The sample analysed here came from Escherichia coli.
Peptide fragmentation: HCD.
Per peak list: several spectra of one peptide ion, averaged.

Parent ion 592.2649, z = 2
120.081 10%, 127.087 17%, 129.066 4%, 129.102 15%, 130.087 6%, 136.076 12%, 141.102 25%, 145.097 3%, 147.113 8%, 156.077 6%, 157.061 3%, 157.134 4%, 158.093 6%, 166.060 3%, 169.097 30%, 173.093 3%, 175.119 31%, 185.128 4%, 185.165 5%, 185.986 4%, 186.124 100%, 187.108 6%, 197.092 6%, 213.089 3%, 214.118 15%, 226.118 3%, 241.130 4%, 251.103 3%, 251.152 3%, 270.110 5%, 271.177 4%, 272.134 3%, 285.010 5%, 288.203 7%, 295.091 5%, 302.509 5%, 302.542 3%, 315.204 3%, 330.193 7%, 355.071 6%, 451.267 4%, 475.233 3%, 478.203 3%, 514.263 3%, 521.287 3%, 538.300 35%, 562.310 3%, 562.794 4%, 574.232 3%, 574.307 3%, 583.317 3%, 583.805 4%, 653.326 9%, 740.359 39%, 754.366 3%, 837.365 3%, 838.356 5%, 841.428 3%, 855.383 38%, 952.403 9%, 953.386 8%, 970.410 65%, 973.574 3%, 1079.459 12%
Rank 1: NVDN(deam)SDSYLR
P(correct): 99%
Formula: C48H74N14O21; Monoisotopic mass: 1182.5153 Da; Intensity explained: 60%; Cleavages seen: 8 of 9; Protein: Glutarate 2-hydroxylase (glaH, P76621); Residues: 142-151; Residues whose order the peaks leave open: N1-V2
Ion assignments:
136.076	imm(Y)
158.093	y1-NH3
175.119	y1
186.124	a2
197.092	b2-NH3
214.118	b2
251.103	int(SY)
271.177	y2-NH3
288.203	y2
451.267	y3
538.300	y4
653.326	y5
740.359	y6
838.356	y7-NH3
855.383	y7
952.403	y8-H2O
953.386	y8-NH3
970.410	y8